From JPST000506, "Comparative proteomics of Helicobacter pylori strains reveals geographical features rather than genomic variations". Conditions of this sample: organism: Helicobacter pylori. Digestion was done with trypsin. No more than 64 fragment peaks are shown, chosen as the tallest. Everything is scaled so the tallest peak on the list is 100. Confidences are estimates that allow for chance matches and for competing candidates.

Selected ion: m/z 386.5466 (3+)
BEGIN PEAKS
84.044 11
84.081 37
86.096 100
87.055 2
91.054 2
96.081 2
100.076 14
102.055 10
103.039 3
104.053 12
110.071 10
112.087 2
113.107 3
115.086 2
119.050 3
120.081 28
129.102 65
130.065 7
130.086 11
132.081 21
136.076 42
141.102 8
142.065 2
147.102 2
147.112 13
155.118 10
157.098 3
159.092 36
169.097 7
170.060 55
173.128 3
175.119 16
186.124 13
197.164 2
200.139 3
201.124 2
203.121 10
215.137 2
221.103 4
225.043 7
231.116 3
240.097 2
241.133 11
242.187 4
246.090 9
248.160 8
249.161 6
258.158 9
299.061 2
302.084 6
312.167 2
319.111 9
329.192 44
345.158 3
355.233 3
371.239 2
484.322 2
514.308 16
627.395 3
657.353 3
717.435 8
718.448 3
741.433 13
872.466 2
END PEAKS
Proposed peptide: WVMNIK[Carbamidomethyl]PGR (confidence 0.90)
Modifications: carbamidomethylation on K6; Calculated monoisotopic mass: 1156.6175 Da; Precursor error: +0.4 ppm; Backbone bonds with an ion: 6 of 8; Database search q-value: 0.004; From protein: Large ribosomal subunit protein uL16 (rplP, P56041); Organism: Helicobacter pylori
Ion assignments:
imm(L/I) 86.10
imm(N) 87.06
imm(M) 104.05
imm(R-NH3) 112.09
imm(W) 159.09
y1 175.12
a2 258.16
y3-NH3 312.17
y3 329.19
internal VMN 345.16
y4 514.31
y5 627.40
y6 741.43
y7 872.47